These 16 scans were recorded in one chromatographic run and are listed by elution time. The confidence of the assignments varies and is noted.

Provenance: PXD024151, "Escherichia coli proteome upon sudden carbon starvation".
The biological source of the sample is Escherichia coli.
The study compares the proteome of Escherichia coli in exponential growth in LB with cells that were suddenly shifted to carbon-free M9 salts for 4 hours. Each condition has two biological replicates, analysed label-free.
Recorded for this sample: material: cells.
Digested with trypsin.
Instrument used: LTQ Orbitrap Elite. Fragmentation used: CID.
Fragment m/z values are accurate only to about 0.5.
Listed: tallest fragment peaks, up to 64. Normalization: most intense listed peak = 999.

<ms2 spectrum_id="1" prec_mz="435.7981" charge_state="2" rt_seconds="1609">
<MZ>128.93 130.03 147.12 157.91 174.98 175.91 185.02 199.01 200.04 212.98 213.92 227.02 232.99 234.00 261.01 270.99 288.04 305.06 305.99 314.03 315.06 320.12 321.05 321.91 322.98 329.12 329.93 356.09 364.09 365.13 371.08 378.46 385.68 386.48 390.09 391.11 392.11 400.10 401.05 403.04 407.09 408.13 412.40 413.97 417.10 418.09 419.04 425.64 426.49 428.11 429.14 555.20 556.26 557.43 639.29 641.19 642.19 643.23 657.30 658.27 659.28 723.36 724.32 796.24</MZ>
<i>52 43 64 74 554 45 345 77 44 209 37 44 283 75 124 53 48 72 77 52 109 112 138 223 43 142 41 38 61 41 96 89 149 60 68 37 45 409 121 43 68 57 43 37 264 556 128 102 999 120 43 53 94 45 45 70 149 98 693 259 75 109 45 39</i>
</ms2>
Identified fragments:
y1 +K	147.12
y3 +PA	315.06
y4 +L	428.11
y5 +K	556.26
y6 +T	657.30
y6++	329.12
y7++ +L	385.68
b2 +VL	212.98
b3 +T	314.03
b5 +KL	555.20
b7 +PA	723.36
y6-H2O	639.29
y6-H2O++	320.12
a2	185.02
precursor-H2O++	426.49
y4 M+1	429.14
y5 M+1	557.43
y6 M+1	658.27
b7 M+1	724.32
Match: VLTKLPAK at M+1 (0.99)
Molecular formula: C41H76N10O10
Calculated mass: 868.5746 Da

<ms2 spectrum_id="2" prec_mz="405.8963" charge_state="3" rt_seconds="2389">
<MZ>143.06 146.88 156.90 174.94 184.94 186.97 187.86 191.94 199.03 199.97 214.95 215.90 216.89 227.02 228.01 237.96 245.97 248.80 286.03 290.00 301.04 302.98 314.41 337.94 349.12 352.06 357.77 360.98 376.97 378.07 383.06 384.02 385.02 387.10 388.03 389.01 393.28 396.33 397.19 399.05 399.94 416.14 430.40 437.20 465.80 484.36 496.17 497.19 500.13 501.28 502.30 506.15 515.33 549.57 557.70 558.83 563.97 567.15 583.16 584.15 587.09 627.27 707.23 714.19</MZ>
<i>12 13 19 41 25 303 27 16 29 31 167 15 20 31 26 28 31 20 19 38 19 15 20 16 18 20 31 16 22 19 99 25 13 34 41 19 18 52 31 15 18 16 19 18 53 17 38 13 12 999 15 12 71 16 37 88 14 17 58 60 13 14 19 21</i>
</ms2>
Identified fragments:
y1 +R	174.94
y3 +NV	388.03
y4 +I	501.28
b2 +VV	199.03
b7	714.19
b7++	357.77
y4 M+1	502.30
Match: VVLGQC[+57.0215]GINVR at M+1 (0.50)

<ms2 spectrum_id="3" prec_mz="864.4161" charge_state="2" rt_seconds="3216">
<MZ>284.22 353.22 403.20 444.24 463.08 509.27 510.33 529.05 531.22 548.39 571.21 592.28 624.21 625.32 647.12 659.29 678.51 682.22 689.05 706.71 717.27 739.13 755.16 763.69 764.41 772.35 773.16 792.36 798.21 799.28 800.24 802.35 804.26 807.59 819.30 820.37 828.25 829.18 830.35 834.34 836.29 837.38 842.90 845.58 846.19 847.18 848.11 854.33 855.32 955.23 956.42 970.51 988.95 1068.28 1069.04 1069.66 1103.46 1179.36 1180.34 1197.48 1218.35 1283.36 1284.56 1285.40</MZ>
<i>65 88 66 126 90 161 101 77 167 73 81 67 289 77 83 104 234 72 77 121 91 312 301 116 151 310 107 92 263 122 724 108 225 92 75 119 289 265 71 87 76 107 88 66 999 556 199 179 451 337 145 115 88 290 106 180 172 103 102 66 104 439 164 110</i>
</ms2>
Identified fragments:
y4	509.27
y5 +D	624.21
y6 +D	739.13
y7 +D	854.33
y8 +T	955.23
y9 +L	1068.28
y11 +SQ	1283.36
y13++ +DK	763.69
y14++ +S	807.59
b4	444.24
b5 +S	531.22
b6 +Q	659.29
b7 +L	772.35
b10 +TDD	1103.46
b11 +D	1218.35
y7-H2O	836.29
y10-NH3	1179.36
b9-H2O	970.51
a8	845.58
y5 M+1	625.32
b7 M+1	773.16
y8 M+1	956.42
Match: LSDKSQLTDDDSQFK at M+1 (0.99)
Molecular formula: C72H115N19O30
Calculated mass: 1725.8057 Da

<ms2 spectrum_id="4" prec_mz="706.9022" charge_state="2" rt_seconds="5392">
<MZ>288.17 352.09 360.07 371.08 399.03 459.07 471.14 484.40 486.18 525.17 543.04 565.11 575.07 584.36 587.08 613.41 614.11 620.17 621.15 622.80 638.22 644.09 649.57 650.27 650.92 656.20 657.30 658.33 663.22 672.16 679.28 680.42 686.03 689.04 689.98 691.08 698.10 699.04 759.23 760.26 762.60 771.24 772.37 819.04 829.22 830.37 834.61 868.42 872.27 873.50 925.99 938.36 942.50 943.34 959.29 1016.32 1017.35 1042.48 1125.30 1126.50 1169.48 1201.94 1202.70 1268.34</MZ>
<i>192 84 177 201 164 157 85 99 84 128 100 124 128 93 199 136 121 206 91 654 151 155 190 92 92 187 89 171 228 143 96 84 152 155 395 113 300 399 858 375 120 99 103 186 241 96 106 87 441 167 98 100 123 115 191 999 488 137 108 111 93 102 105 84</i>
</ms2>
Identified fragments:
y2 +LR	288.17
y6	644.09
y7 +Q	772.37
y8 +G	829.22
y9 +I	942.50
y11 +QV	1169.48
b4	471.14
b5 +I	584.36
b8 +GQV	868.42
b11 +AAD	1125.30
precursor-H2O++	698.10
y8 M+1	830.37
Match: DKQVIGQVAADLR (0.85)
Molecular formula: C60H105N19O20
Calculated mass: 1411.7783 Da
Termini: one end was not made by the enzyme

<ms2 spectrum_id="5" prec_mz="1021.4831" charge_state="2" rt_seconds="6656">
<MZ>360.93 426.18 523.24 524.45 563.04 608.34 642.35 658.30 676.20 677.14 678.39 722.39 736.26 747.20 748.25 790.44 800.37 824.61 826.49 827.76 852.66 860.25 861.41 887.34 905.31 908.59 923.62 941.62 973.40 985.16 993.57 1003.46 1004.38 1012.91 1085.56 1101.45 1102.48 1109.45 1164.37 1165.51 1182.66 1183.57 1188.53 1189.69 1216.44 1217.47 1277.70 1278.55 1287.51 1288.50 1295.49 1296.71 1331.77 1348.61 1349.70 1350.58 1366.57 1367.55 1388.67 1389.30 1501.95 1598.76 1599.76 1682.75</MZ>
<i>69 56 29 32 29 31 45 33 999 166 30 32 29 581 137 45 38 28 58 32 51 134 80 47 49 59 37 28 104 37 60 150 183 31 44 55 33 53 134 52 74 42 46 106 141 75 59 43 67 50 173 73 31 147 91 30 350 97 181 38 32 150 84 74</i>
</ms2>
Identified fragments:
y6	676.20
y7 +A	747.20
y8 +L	860.25
y9 +L	973.40
y10 +Q	1101.45
y11 +D	1216.44
y12 +A	1287.51
y13 +T	1388.67
y15 +PI	1598.76
b12	1295.49
b13 +A	1366.57
b4-H2O	426.18
b5-H2O	523.24
b11-H2O	1164.37
b13-H2O	1348.61
y6 M+1	677.14
y7 M+1	748.25
y8 M+1	861.41
y10 M+1	1102.48
y11 M+1	1217.47
y12 M+1	1288.50
b13-H2O M+1	1349.70
b13 M+1	1367.55
y15 M+1	1599.76
Match: EQDAPITADQLLAPCDGER (0.99)
Molecular formula: C84H136N24O33S
Calculated mass: 2040.9422 Da

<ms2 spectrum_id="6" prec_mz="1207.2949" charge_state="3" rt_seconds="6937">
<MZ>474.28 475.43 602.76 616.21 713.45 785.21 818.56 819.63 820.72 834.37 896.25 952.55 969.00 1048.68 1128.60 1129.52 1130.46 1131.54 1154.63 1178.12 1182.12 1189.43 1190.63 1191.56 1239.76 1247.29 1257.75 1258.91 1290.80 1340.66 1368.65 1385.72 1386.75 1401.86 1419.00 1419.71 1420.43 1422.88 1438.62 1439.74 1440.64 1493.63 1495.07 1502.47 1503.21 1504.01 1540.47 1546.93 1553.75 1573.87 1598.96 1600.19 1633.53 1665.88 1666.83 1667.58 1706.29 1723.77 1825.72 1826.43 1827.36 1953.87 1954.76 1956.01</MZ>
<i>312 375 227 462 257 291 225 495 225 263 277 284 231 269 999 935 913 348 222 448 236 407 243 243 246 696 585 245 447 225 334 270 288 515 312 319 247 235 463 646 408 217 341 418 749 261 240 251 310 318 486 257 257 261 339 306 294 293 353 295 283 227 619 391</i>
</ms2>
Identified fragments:
y3 +WIR	474.28
y7	818.56
y10 +PN[+0.9840]V	1129.52
y11 +Q	1257.75
y12 +Q	1385.72
y15 +PAI	1666.83
y15++	834.37
y27++	1419.00
y29++ +PA	1503.21
y30++ +T	1553.75
b6	616.21
b10	952.55
b15	1438.62
b19	1825.72
b20 +Q	1953.87
b24++	1182.12
b28++	1401.86
b32++	1573.87
b34++ +WI	1723.77
y12-NH3	1368.65
y29-H2O++	1493.63
y11 M+1	1258.91
y12 M+1	1386.75
Match: SADIQTPAPAANTSISATQQPAIQQPN[+0.9840]VSGTVWIR (0.50); alternatively SADIQTPAPAANTSISATQQPAIQQ[+0.9840]PNVSGTVWIR (0.35)

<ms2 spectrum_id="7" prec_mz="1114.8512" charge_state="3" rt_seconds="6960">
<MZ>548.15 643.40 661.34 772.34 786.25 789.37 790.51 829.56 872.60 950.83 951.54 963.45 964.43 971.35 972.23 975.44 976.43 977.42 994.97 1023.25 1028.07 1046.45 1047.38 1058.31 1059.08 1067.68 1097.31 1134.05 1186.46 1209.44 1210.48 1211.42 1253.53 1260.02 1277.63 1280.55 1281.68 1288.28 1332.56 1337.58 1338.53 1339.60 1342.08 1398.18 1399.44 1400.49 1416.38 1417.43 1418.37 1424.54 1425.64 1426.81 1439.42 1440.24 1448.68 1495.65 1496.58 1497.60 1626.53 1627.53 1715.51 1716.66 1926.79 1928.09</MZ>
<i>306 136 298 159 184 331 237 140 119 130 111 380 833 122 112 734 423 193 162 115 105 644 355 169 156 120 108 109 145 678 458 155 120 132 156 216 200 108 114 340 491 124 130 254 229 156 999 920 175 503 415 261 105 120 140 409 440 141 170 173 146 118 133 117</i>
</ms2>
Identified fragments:
y5	548.15
y6 +L	661.34
y7 +Q	789.37
y8 +W	975.44
y9 +A	1046.45
y10 +Y	1209.44
y11 +A	1280.55
y12 +G	1337.58
y13 +S	1424.54
y14 +A	1495.65
y18++	963.45
y19++ +Q[+0.9840]	1028.07
y22++ +SET	1186.46
b6	786.25
b8 +NA	971.35
b9 +S	1058.31
b20++	1067.68
b23++ +YAW	1277.63
b24++ +Q	1342.08
b25++ +L	1398.18
b26++ +T	1448.68
y7-NH3	772.34
y21-H2O++	1134.05
b12-H2O	1399.44
b13-H2O	1496.58
b17-H2O++	950.83
b24-H2O++	1332.56
y8 M+1	976.43
y9 M+1	1047.38
y10 M+1	1210.48
y11 M+1	1281.68
y13 M+1	1425.64
b13-H2O M+1	1497.60
Match: YDKYTDNASETQ[+0.9840]PLGYASGAYAWQLTDNAK (0.80); alternatively YDKYTDN[+0.9840]ASETQPLGYASGAYAWQLTDNAK (0.10); alternatively YDKYTDNASETQPLGYASGAYAWQLTDNAK at M+1 (0.05)

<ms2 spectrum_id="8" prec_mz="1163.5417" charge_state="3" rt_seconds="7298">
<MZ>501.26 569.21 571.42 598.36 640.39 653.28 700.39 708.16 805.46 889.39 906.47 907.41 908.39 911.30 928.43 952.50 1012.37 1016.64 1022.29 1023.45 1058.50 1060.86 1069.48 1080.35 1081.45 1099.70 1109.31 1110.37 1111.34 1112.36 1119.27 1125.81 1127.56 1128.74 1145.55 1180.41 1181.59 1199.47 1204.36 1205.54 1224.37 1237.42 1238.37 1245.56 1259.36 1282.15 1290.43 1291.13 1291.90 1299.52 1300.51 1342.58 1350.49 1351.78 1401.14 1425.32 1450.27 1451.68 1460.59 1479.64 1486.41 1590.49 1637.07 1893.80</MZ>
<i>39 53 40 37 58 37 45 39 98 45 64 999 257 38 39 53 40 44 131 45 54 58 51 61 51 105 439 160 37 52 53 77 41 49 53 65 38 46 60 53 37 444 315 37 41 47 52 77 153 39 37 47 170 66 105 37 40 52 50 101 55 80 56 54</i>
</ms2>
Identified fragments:
y5	569.21
y9	907.41
y10 +D	1022.29
y11 +S	1109.31
y12 +A	1180.41
y13 +G	1237.42
y14 +L	1350.49
y15 +E	1479.64
y21++	1099.70
y23++ +PL	1204.36
y26++ +TYK	1401.14
y27++ +V	1450.27
b10	1080.35
b12 +PL	1290.43
b19++	1069.48
b20++ +L	1125.81
b24++	1291.13
y9-H2O	889.39
y16-NH3	1590.49
y9 M+1	908.39
y10 M+1	1023.45
b10 M+1	1081.45
y11 M+1	1110.37
y12 M+1	1181.59
y13 M+1	1238.37
Match: SQGNMAVTYKPLSDSDWQELGASDPGLASGDYK at M+1 (0.80)

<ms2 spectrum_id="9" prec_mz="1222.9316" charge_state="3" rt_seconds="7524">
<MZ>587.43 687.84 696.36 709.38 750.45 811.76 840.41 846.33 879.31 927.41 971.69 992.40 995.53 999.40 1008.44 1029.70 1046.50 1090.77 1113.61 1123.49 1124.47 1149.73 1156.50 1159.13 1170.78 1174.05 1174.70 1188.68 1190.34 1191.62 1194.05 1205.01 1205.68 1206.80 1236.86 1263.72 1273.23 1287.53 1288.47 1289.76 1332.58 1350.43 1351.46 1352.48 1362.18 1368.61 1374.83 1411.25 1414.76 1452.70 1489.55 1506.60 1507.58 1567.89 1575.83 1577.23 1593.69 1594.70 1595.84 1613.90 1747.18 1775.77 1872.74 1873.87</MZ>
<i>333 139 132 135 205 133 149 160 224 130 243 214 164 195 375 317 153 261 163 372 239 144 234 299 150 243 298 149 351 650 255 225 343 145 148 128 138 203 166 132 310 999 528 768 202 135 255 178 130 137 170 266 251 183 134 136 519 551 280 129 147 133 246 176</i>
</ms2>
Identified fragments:
y5	587.43
y6 +Y	750.45
y7 +E	879.31
y8 +E	1008.44
y9 +D	1123.49
y11 +NL	1350.43
y13 +GV	1506.60
y14 +S	1593.69
y21++	1190.34
b9	846.33
b11 +VT	1046.50
b12 +Q	1174.70
b13 +L	1287.53
b14 +S	1374.83
b18	1872.74
y11-H2O	1332.58
y16-H2O	1775.77
b10-H2O	927.41
b12-H2O	1156.50
b19-H2O++	971.69
b23-H2O++	1149.73
y9 M+1	1124.47
b13 M+1	1288.47
y11 M+1	1351.46
y13 M+1	1507.58
y14 M+1	1594.70
b18 M+1	1873.87
Match: TSSATQGNVVTQLSNQQQSISGVNLDEEYGNLQR at M+1 (0.30); alternatively TSSATQGNVVTQLSN[+0.9840]QQQSISGVNLDEEYGNLQR (0.25); alternatively TSSATQGNVVTQLSNQQ[+0.9840]QSISGVNLDEEYGNLQR (0.10); alternatively TSSATQGNVVTQLSNQQQ[+0.9840]SISGVNLDEEYGNLQR (0.10)

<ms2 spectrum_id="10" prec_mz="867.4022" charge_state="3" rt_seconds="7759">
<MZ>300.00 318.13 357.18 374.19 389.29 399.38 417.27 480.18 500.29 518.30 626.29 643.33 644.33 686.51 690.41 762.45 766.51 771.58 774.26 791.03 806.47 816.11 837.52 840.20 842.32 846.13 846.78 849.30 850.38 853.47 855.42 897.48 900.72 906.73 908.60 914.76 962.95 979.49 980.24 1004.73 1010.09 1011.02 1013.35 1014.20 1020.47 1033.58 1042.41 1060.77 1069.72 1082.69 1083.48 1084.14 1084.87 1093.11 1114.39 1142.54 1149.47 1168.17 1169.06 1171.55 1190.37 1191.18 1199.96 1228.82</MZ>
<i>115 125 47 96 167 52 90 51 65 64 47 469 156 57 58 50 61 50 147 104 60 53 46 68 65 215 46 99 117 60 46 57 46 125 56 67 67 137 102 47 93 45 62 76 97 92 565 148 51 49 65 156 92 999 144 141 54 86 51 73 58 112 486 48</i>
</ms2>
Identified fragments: no ion series assigned
Match: unknown

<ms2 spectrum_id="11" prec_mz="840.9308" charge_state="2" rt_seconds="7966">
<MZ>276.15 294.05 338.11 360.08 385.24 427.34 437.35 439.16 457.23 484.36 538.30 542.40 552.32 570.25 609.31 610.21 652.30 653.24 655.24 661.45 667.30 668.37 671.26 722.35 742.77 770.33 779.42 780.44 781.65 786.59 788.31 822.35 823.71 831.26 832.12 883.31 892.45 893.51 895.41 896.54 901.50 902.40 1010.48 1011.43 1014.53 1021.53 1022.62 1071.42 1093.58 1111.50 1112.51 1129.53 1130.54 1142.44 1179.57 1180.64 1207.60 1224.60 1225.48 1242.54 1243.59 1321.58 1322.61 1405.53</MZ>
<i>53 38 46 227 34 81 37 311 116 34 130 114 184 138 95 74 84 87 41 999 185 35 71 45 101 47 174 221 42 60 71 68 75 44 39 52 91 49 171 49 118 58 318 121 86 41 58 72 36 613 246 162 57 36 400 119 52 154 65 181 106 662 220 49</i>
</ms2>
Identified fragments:
y2 +TR	276.15
y3 +Y	439.16
y5 +DI	667.30
y6 +L	780.44
y7 +D	895.41
y8 +D	1010.48
y9 +T	1111.50
y10 +I	1224.60
y11 +P	1321.58
y11++	661.45
y12++ +Y	742.77
b3 +[+26.0157]-LGY	360.08
b4 +P	457.23
b5 +I	570.25
b6 +T	671.26
b8 +DD	901.50
b9 +L	1014.53
b10 +D	1129.53
b11 +I	1242.54
b12 +Y	1405.53
y9-H2O	1093.58
y10-NH3	1207.60
y11-H2O++	652.30
b6-H2O	653.24
b8-H2O	883.31
a5	542.40
y4 or b5-H2O	552.32
y5 M+1	668.37
y7 M+1	896.54
b8 M+1	902.40
y8 M+1	1011.43
y9 M+1	1112.51
b10 M+1	1130.54
y10 M+1	1225.48
b11 M+1	1243.59
y11 M+1	1322.61
Match: [+26.0157]-LGYPITDDLDIYTR (0.85)
Calculated mass: 1679.8407 Da

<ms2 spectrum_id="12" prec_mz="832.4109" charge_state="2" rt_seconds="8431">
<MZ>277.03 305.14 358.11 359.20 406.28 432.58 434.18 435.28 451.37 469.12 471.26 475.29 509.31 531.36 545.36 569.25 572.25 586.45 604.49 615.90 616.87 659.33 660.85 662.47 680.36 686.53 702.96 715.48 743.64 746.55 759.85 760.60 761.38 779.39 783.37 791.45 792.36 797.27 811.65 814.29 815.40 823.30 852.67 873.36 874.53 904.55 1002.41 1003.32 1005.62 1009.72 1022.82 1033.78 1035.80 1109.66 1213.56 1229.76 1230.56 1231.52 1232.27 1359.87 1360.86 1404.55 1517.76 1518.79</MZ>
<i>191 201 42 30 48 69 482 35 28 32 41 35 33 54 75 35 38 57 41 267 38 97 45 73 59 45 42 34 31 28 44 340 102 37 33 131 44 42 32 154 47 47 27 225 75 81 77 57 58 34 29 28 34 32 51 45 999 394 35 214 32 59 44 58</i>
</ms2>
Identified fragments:
y5	545.36
y6 +N	659.33
y7 +T	760.60
y8 +L	873.36
y11 +PME	1230.56
y11++	615.90
y12 +E	1359.87
y12++	680.36
b2 +[+26.0157]-MF	305.14
b3 +E	434.18
b4 +P	531.36
b5 +M	662.47
b6 +E	791.45
b7 +L	904.55
b8 +T	1005.62
b12	1404.55
b13 +I	1517.76
y11-NH3	1213.56
a2	277.03
a3	406.28
b3 M+1	435.28
b6 M+1	792.36
y8 M+1	874.53
y11 M+1	1231.52
y12 M+1	1360.86
Match: [+26.0157]-MFEPMELTNDAVIK (0.90)
Calculated mass: 1662.7997 Da

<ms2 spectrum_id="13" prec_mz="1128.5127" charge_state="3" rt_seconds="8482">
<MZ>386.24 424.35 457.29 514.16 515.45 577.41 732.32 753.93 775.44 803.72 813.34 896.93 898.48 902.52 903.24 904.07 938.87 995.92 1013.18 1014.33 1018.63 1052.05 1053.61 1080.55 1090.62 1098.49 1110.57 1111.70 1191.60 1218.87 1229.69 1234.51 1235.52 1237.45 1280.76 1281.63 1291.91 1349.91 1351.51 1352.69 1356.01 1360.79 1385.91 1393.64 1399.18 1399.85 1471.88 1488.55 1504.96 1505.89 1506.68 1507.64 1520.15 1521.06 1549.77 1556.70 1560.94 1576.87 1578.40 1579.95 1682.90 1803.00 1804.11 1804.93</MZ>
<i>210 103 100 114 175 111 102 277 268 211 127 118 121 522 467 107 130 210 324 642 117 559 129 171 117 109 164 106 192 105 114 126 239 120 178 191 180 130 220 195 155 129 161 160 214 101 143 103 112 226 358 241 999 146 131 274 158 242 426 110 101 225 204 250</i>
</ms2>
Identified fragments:
y3 +NPR	386.24
y4 +A	457.29
y5 +G	514.16
y7 +C[+57.0215]T	775.44
y8 +Q	903.24
y9 +D	1018.63
y11 +FD	1280.76
y12 +A	1351.51
y16++	898.48
y22++	1218.87
y23++ +F	1291.91
y24++ +D	1349.91
b20++	1052.05
b16-H2O or y15	1682.90
y8 M+1	904.07
y12 M+1	1352.69
Match: EAGVQEADFLANVDKLSEDAFDDQC[+57.0215]TGANPR at M+1 (0.60); alternatively EAGVQEADFLAN[+0.9840]VDKLSEDAFDDQC[+57.0215]TGANPR (0.15); alternatively EAGVQ[+0.9840]EADFLANVDKLSEDAFDDQC[+57.0215]TGANPR (0.10)

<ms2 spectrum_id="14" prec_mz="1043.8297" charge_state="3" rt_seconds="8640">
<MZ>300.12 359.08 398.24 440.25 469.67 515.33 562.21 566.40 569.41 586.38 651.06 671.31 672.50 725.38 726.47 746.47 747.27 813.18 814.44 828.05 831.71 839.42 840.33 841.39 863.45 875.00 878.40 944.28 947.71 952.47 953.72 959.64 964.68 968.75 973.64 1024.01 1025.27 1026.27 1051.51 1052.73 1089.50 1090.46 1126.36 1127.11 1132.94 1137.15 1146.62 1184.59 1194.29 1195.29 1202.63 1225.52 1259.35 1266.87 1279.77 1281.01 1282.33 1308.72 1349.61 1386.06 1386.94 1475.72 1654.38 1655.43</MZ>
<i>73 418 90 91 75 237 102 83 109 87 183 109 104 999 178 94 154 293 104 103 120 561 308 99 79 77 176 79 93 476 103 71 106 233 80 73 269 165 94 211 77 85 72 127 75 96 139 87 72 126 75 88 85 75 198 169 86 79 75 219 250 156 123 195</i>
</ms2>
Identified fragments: no ion series assigned
Match: none found

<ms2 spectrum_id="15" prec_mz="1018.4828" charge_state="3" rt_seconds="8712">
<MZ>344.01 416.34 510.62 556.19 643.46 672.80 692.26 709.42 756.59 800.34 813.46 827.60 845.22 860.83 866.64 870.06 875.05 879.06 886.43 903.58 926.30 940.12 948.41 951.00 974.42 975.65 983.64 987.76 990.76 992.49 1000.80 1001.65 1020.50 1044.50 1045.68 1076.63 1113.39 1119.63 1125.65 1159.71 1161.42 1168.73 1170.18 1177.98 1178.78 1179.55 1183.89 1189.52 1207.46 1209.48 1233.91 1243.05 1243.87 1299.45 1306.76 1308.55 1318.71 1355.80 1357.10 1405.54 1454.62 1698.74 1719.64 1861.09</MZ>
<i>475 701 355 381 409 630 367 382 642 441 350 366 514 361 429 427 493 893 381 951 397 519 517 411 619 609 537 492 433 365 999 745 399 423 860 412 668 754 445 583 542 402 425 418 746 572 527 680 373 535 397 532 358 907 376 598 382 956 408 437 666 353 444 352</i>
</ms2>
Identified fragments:
y4	416.34
y7 +NPE	756.59
y8 +F	903.58
y10 +AA	1045.68
y11 +N	1159.71
y12 +F	1306.76
y16++	879.06
y22++	1177.98
y23++ +E	1243.05
y24++ +L	1299.45
y25++ +L	1355.80
b17++	948.41
b27++	1454.62
Match: DDLLLEEGAVELPEGEFNAAFNPEAVVK plus a calcium ion in place of two protons (+37.947 Da), site not determined (0.40)

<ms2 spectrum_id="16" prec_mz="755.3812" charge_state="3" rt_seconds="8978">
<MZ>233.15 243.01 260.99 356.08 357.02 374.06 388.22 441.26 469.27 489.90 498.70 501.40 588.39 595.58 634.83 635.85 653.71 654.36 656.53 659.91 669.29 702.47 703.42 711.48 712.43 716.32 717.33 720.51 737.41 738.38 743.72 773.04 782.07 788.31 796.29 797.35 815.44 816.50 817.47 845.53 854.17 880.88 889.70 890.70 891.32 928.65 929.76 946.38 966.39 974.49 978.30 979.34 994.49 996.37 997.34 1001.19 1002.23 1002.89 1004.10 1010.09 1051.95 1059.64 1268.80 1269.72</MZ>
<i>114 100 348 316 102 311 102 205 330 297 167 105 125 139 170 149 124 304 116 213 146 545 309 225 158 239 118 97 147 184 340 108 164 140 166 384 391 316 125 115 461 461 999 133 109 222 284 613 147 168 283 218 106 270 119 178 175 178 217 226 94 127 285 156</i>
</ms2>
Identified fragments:
y4	388.22
y5 +L	501.40
y6 +S	588.39
y7 +N	702.47
y8 +L	815.44
y9 +L	928.65
y12 +PNE	1268.80
y12++	634.83
y16++	854.17
y17++ +A	889.70
y18++ +I	946.38
y19++ +L	1002.89
b2 +EM	260.99
b3 +L	374.06
b9	996.37
b14++	782.07
b18++	974.49
b19++ +A	1010.09
b2-H2O	243.01
b4-H2O	469.27
b9-H2O	978.30
b12-H2O++	659.91
b13-H2O++	716.32
b14-H2O++	773.04
b19-H2O++	1001.19
a2	233.15
b3-H2O or b6++	356.08
y7 M+1	703.42
b9-H2O M+1	979.34
b9 M+1	997.34
y12 M+1	1269.72
Match: EMLIADGIDPNELLNSLAAVK with a calcium ion in place of two protons (+37.947 Da); the site is not settled (0.90)